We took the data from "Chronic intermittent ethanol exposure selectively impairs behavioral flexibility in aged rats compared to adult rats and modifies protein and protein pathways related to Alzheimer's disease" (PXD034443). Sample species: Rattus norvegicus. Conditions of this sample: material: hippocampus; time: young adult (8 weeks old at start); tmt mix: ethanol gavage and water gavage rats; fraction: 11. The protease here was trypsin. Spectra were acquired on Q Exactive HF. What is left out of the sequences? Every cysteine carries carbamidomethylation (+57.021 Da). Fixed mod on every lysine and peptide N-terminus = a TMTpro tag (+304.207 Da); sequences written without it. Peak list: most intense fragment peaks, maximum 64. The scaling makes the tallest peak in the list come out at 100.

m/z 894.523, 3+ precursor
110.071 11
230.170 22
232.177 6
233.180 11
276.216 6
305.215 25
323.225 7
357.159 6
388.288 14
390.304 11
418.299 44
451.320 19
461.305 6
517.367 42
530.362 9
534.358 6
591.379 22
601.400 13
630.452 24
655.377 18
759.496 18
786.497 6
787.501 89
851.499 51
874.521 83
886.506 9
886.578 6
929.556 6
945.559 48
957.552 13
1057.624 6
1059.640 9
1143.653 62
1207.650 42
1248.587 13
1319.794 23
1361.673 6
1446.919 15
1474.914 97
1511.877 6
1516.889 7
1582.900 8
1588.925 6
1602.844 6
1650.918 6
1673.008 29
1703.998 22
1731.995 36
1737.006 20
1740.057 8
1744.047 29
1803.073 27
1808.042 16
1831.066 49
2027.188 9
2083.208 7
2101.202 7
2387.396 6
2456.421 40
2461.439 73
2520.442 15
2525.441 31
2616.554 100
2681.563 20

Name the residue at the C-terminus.
Lysine (K).

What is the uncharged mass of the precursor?
It comes to 2680.547 Da, via (m/z − 1.00728) × 3.

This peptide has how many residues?
A total of 16 residues.

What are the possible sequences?
1. LVIEDAPKPCVPVGM(ox)K: 99%

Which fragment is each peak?
305.215 tag ion
357.159 internal PCV
390.304 a1
418.299 b1
451.320 y1
517.367 b2
530.362 internal PK
534.358 y2-64
591.379 y3-64
601.400 internal APK
630.452 b3
655.377 y3
759.496 b4
787.501 y5-64
851.499 y5
874.521 b5
945.559 b6
1143.653 y8-64
1207.650 y8
1446.919 a8
1474.914 b8
1673.008 y10-64
1703.998 a10
1731.995 b10
1737.006 y10
1744.047 y11-64
1803.073 a11
1808.042 y11
1831.066 b11
2027.188 b13
2101.202 y14-64
2681.563 precursor

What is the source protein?
Ankyrin-3 (Ank3, O70511), residues 2559 to 2574 (shared; other genes: 1).

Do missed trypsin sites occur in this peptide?
Missed sites: 0.